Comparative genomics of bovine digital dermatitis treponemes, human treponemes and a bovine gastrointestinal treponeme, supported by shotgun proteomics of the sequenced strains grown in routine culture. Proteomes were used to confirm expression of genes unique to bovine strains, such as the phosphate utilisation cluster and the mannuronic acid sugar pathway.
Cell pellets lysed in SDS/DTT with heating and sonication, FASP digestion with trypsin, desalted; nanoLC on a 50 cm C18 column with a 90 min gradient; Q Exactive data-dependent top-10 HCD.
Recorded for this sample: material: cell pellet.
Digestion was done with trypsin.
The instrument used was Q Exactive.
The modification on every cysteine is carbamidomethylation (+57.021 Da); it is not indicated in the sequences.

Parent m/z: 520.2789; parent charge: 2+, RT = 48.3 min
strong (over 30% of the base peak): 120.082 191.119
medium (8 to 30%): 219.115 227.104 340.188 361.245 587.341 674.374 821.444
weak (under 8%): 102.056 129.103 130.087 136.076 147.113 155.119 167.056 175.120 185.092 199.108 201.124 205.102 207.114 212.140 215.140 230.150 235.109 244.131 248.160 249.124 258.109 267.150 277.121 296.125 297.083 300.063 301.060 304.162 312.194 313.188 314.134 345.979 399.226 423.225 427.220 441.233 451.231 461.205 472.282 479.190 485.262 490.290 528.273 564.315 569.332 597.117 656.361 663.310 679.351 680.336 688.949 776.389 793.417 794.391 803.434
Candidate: AFFSPELTK
ID confidence: 99%
Other contenders: none
Monoisotopic mass: 1038.5386 Da
Error: +4.5 ppm
Explained intensity: 79%
Protein match: Uncharacterized protein (HMPREF9195_00382, A0AA87TFM0)
Location: 405-413
Precursor neutral mass: 1038.543 Da
Order taken from the database: A1-F2
Peak identities:
y1: 147.113
y2: 248.160
y3: 361.245
y4: 490.290
y5: 587.341
y6: 674.374
y7: 821.444
b2: 219.115
y1-H2O: 129.103
y1-NH3: 130.087
y2-H2O: 230.150
y4-H2O: 472.282
y5-H2O: 569.332
y6-H2O: 656.361
y7-H2O: 803.434
a2: 191.119
int. SP: 185.092
int. PE-CO: 199.108
int. FS-CO: 207.114
int. LT: 215.140
int. PE: 227.104
int. FS: 235.109
int. SPE-H2O: 296.125
int. SPE: 314.134
int. PEL: 340.188
int. SPEL: 427.220
int. PELT: 441.233
int. FSPE: 461.205
immonium E: 102.056
immonium F: 120.082